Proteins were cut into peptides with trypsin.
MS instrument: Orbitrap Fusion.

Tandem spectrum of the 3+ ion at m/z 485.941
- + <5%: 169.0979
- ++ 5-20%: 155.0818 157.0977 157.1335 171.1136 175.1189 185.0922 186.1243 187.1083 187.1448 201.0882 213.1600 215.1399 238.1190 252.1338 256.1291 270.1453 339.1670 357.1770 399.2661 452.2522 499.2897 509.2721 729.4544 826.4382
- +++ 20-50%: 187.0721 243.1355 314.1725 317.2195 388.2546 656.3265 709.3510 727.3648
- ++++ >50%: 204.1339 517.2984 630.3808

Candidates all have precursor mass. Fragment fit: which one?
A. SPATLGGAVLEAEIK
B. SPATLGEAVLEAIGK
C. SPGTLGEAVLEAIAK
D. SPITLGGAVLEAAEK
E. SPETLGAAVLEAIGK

SPATLGEAVLEAIGK, candidate B. Compare the matched b and y ions: 3 for A, 12 for B, 1 for C, 1 for D and 10 for E.

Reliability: confident
Marked peaks:
y2	204.1339
y3	317.2195
y4	388.2546
y5	517.2984
y6	630.3808
y7	729.4544
b2	185.0922
b3	256.1291
b4	357.1770
b7	656.3265
b8	727.3648
b9	826.4382
y2-H2O	186.1243
y2-NH3	187.1083
y5-H2O	499.2897
b3-H2O	238.1190
b4-H2O	339.1670
b5-H2O	452.2522
b6-H2O	509.2721
b8-H2O	709.3510
a2	157.0977
int PA	169.0979
int LG	171.1136
int GE	187.0721
int TL-CO	187.1448
int EA	201.0882
int VL	213.1600
int TL	215.1399
int LE	243.1355
int PAT-H2O	252.1338
int PAT	270.1453
int LEA	314.1725